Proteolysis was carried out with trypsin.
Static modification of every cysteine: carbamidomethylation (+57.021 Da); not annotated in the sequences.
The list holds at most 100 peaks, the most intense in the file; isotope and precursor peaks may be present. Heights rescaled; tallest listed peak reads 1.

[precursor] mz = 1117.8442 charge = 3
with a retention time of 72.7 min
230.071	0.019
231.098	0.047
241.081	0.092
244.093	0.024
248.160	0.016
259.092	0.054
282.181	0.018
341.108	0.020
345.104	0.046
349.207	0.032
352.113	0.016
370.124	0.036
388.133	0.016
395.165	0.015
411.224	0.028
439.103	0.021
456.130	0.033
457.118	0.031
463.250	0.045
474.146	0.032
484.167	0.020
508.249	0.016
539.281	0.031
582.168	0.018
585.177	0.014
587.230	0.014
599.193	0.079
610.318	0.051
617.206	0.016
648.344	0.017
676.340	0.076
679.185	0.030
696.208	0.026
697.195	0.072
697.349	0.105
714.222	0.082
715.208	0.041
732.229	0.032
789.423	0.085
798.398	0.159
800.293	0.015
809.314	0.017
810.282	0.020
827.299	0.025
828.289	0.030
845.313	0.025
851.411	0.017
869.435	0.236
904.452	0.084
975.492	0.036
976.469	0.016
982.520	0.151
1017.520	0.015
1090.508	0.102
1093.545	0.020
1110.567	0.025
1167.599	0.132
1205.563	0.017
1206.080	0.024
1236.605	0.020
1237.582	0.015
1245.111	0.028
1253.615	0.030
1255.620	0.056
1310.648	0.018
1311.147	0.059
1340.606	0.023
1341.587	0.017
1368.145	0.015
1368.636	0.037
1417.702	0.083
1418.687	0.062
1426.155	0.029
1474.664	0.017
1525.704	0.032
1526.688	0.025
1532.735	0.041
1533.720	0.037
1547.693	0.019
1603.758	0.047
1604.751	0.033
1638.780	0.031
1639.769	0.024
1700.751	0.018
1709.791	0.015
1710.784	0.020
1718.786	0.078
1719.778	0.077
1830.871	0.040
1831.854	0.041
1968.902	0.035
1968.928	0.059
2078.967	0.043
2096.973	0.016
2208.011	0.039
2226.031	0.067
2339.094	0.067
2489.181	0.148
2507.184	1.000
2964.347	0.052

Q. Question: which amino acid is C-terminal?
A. It is lysine (K).

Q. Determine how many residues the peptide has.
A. It has 30 residues.

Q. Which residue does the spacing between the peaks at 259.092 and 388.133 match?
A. Observed difference: 129.041. Matching residue: glutamate (E). Residue mass: 129.043.

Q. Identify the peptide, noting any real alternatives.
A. EEENDDLPALEQHIDADYSGQLATSFNTTK (99%)

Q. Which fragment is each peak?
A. 2507.18 (y23) | 869.44 (y8) | 798.40 (y7) | 982.52 (y9) | 2489.18 (y23-H2O) | 1167.60 (y11) | 697.35 (y6) | 241.08 (b2-H2O) | 1417.70 (y13) | 714.22 (b6-H2O) | 599.19 (b5-H2O) | 1718.79 (y16) | 1719.78 (y16 M+1) | 676.34 (internal-PALEQH) | 2339.09 (y21) | 2226.03 (y20) | 1968.93 (y18) | 259.09 (b2) | 2964.35 (y27) | 610.32 (y5) | 231.10 (a2) | 1603.76 (y15) | 345.10 (internal-NDD) | 463.25 (y4) | 2078.97 (y19-H2O) | 715.21 (b6-NH3) | 1532.74 (y14) | 2208.01 (y20-H2O) | 1368.64 (y25++ M+1) | 370.12 (b3-H2O) | 1604.75 (y15 M+1) | 474.15 (internal-ENDD) | 732.23 (b6) | 349.21 (y3) | 539.28 (internal-PALEQ) | 828.29 (b7-NH3) | 1245.11 (y23-H2O++) | 411.22 (internal-PALE) | 827.30 (b7-H2O) | 845.31 (b7) | 1110.57 (y10) | 244.09 (internal-EN) | 1093.55 (y10-NH3) | 484.17 (b4-H2O) | 1236.61 (y12-H2O) | 282.18 (internal-LPA) | 1310.65 (y24++) | 1205.56 (y22++) | 2096.97 (y19) | 508.25 (internal-LEQH) | 617.21 (b5) | 388.13 (b3) | 248.16 (y2) | 1368.15 (y25++) | 395.17 (internal-EQH)

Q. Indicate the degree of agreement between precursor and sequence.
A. The computed m/z is 1117.8427; the error is therefore +1.3 ppm.

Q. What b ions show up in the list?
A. b2, b3, b5, b6 and b7.

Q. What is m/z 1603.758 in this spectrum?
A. The ion at m/z 1603.758 is y15, corresponding to the last 15 residues (ADYSGQLATSFNTTK), charge 1+.

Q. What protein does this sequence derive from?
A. Hemerythrin-like domain-containing protein (SMACR_07679, A0A8S8ZVJ3), residues 157 to 186.